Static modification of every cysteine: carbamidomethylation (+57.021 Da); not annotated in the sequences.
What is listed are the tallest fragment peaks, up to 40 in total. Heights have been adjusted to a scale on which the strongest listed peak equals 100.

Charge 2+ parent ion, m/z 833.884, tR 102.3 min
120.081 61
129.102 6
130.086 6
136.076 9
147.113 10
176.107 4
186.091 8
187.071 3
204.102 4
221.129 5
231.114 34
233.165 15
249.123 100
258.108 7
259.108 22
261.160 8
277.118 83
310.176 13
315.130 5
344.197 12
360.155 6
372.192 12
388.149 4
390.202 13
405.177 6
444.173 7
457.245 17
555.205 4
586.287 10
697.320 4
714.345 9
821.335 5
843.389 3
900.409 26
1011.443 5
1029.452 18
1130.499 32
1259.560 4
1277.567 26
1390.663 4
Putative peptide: EFIFTEGEQEFYK - 99%
Mods: none
Theoretical neutral mass: 1665.7563 Da
Intensity explained: 86%
Bond coverage: 11 of 12
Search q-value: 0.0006
Measured neutral mass: 1665.753 Da
Order taken from the database: E1-F2
Fragment assignments: 147.113 [y1], 310.176 [y2], 457.245 [y3], 586.287 [y4], 714.345 [y5], 843.389 [y6], 900.409 [y7], 1029.452 [y8], 1130.499 [y9], 1277.567 [y10], 1390.663 [y11], 277.118 [b2], 390.202 [b3], 129.102 [y1-H2O], 130.086 [y1-NH3], 697.320 [y5-NH3], 1011.443 [y8-H2O], 1259.560 [y10-H2O], 259.108 [b2-H2O], 372.192 [b3-H2O], 249.123 [a2], 187.071 [int(EG)], 233.165 [int(FI-CO)], 258.108 [int(EQ)], 261.160 [int(FI)], 315.130 [int(GEQ)], 405.177 [int(QEF)], 444.173 [int(EGEQ)], 120.081 [imm(F)], 136.076 [imm(Y)]

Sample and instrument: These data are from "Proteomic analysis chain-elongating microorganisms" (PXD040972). Conditions of this sample: organism: Clostridium kluyveri-dominated enrichment culture; material: cell pellet; medium: mineral medium. Protease used: trypsin. Recorded with HCD fragmentation (instrument: Q Exactive).